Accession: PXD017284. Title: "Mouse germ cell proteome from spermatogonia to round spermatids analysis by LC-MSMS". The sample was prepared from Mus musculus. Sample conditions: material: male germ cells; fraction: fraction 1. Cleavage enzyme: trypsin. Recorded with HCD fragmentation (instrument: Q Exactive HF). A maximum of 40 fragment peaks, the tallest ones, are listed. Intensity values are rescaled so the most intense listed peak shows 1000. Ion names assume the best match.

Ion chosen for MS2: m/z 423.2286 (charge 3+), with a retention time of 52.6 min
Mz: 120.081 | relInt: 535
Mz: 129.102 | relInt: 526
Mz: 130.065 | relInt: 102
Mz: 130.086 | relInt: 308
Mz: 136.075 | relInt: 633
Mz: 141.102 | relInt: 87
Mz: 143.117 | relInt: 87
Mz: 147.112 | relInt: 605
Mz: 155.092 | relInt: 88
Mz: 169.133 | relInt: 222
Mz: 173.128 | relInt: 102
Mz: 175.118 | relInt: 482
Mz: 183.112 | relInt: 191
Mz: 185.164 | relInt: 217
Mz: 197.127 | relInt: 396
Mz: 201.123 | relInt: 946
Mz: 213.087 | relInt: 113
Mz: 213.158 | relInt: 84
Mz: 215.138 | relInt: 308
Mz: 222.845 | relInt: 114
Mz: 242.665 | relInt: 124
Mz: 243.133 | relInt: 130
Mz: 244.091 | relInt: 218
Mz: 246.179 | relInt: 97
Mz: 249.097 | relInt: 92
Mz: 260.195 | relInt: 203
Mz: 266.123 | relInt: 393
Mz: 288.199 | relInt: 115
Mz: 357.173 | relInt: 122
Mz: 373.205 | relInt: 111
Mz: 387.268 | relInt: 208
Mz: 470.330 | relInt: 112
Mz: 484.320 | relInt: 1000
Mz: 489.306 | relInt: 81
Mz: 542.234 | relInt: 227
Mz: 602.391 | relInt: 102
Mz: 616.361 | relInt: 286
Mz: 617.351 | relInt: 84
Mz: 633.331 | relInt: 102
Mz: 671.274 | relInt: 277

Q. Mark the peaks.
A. 175.118 -> y1 +R; 288.199 -> y2 +L; 387.268 -> y3 +V; 484.320 -> y4 +P; 242.665 -> y4++; 266.123 -> b2 +HQ; 542.234 -> b4 +FE; 671.274 -> b5 +E; 249.097 -> b2-NH3; 120.081 -> imm F

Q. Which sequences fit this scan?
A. HQFEELPVLR
Chance of being right: 0.99

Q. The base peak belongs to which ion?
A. The annotation at m/z 484.320 is y4, which stands for the last 4 residues (PVLR), charge 1+.